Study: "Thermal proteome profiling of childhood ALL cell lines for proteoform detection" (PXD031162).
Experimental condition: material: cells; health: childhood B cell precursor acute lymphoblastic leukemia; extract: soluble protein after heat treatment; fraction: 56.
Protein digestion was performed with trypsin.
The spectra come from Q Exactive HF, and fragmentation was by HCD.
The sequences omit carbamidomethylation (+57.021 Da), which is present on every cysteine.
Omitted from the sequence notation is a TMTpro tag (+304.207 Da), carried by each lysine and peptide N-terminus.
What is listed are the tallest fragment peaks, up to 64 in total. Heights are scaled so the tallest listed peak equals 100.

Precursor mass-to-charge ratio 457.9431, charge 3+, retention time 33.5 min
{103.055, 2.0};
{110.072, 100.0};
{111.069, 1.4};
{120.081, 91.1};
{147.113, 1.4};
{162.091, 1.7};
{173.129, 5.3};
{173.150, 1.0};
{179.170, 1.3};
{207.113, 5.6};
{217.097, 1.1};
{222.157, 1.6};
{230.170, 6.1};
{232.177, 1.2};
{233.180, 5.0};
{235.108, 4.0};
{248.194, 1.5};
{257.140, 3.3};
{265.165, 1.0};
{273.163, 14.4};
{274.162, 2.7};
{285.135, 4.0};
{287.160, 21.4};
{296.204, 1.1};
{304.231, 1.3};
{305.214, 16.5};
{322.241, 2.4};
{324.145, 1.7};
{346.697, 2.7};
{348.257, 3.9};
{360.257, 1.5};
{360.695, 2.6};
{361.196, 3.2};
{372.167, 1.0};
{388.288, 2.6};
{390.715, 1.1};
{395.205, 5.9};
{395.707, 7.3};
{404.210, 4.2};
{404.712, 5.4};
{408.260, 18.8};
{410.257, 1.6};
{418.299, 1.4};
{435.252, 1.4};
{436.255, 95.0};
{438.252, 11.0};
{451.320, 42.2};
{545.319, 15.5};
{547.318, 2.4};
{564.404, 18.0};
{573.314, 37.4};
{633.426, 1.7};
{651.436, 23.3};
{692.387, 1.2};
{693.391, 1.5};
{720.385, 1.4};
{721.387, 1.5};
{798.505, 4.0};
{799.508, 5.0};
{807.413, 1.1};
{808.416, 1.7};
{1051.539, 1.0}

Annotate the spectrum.
451.320	y1
564.404	y2
651.436	y3
436.255	b1
721.387	b4
808.416	b5
633.426	y3-H2O
408.260	a1
693.391	a4
305.214	intact tag

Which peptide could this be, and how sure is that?
1) MSPTSLK, 90%

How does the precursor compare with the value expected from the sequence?
The calculated value is m/z 457.9436, and the resulting error is -1.0 ppm.

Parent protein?
3-hydroxyisobutyryl-CoA hydrolase, mitochondrial (HIBCH, Q6NVY1), residues 302 to 308.